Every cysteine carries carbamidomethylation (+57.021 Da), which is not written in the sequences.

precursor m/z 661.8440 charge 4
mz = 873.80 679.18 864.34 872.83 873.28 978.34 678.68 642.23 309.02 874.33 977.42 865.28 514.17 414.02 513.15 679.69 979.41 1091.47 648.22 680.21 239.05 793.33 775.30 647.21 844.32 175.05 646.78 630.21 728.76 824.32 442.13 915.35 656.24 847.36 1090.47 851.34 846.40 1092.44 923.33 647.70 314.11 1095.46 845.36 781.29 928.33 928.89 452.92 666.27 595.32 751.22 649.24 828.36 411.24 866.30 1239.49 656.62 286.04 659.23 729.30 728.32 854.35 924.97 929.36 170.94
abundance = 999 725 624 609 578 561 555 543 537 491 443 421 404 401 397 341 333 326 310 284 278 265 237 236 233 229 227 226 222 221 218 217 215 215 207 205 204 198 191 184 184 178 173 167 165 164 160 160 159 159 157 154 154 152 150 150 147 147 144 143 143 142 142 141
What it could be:
* SPHVNISELLVVPTDQANATM[Oxidation]VHR 0.99
PTMs: oxidation on M21
Precursor error: +1.1 ppm
Bonds covered: 12 of 23
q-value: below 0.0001
Protein: Short-chain dehydrogenase/reductase SDR (Tery_0205, Q119Y0)
Residues: 232-255
Stretches of unproven order: S1-H3, V4-I6, S7-E8, P13-Q16, N18-A19, T20-M21, V22-H23
Matched peaks:
ion	m/z
y1	175.05
y3	411.24
y12^3	452.92
b11^2	595.32
b6-H2O or y11^2	630.21
b6	648.22
b6+i	649.24
y5	659.23
y12^2	679.18
y13^2	728.76
y21^3	775.30
b23^3	824.32
y7	844.32
b8-H2O	846.40
b8-NH3 or y23-H2O^3	847.36
b8	864.34
b8+i	865.28
y8	915.35
b9	977.42
b10	1090.47

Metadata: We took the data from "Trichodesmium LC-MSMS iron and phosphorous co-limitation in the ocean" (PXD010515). Source organism: Trichodesmium erythraeum IMS101. Recorded for this sample: strain: IMS101. Cleavage enzyme: trypsin. Spectrometer: Orbitrap Fusion. Fragment masses are of low resolution, good to about 0.5 m/z.